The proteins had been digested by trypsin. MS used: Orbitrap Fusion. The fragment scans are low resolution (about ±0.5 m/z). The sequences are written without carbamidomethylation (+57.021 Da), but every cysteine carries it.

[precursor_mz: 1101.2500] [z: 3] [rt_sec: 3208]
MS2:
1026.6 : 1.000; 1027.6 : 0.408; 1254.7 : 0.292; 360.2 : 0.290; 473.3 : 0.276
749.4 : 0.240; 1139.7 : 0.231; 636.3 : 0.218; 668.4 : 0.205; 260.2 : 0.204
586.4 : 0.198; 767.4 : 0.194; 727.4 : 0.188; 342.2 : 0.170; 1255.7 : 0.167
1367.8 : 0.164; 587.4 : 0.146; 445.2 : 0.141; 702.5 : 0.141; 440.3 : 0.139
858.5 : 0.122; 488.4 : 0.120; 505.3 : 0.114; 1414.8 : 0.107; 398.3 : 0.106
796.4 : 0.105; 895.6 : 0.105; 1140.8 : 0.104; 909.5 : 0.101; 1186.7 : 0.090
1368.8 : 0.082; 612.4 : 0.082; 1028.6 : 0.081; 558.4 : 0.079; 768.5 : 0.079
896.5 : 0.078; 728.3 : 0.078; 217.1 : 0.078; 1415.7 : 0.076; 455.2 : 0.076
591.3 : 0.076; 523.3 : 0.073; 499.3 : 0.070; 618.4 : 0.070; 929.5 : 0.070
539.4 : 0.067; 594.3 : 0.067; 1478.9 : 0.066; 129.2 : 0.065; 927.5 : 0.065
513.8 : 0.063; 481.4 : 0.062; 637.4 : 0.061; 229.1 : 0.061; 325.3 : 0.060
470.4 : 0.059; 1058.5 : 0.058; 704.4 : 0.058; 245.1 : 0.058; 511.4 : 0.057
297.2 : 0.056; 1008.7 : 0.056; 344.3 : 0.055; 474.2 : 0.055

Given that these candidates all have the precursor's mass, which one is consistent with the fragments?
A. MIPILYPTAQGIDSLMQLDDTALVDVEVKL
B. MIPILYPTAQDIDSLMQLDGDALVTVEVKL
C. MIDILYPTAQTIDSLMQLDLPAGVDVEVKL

Option C, MIDILYPTAQTIDSLMQLDLPAGVDVEVKL.

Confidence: almost certain, 99%
Peaks accounted for:
- y10, 1026.6
- y10+i, 1027.6
- y12, 1254.7
- b3, 360.2
- b4, 473.3
- b6, 749.4
- y11, 1139.7
- y2, 260.2
- b5, 586.4
- b3-18, 342.2
- y12+i, 1255.7
- y13, 1367.8
- y5, 587.4
- a4, 445.2
- y6, 702.5
- y8, 858.5
- y4, 488.4
- y11+i, 1140.8
- y13+i, 1368.8
- a5, 558.4
- a2, 217.1
- b4-18, 455.2
- y14-17, 1478.9
- y10^2, 513.8
- y4-18, 470.4
- b2, 245.1
- y10-18, 1008.7
- b4+i, 474.2